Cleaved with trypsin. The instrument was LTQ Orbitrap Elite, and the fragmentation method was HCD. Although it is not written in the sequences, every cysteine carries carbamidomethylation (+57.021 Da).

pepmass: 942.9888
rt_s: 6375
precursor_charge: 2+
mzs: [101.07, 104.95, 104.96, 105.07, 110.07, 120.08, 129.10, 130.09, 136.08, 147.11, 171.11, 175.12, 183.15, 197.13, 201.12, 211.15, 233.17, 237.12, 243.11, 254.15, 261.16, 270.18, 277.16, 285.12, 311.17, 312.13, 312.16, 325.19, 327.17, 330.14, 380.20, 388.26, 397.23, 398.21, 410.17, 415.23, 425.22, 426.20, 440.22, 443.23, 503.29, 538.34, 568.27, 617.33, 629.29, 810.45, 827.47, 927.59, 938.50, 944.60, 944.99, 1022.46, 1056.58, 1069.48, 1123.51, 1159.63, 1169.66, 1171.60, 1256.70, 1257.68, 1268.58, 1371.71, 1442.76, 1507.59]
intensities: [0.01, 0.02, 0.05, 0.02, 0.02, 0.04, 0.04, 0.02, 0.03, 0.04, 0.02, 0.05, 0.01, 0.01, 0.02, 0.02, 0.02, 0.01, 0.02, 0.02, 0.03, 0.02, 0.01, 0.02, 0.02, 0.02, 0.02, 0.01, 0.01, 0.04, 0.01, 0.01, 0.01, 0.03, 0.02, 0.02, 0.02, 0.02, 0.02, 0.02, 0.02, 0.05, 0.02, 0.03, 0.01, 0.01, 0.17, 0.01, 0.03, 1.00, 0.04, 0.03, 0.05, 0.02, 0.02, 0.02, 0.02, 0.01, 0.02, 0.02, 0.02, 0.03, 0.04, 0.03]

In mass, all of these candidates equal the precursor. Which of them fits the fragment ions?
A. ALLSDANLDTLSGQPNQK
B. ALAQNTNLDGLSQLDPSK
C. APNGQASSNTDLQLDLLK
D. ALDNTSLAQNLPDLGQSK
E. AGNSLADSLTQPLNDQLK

Option E, AGNSLADSLTQPLNDQLK.

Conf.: very strong
Assigned peaks:
mz,ion
827.47,y7
1056.58,y9
1442.76,y13
330.14,b4
147.11,y1
129.10,y1-H2O
938.50,y8-NH3
1371.71,y12
617.33,y5
1256.70,y11
1169.66,y10
243.11,b3
312.13,b4-H2O
415.23,a5
568.27,int PLNDQ
440.22,int PLND
130.09,y1-NH3
503.29,y4
443.23,b5
425.22,b5-H2O
426.20,b5-NH3
101.07,a2
388.26,y3
629.29,b7
810.45,y7-NH3
325.19,int PLN
327.17,int TQP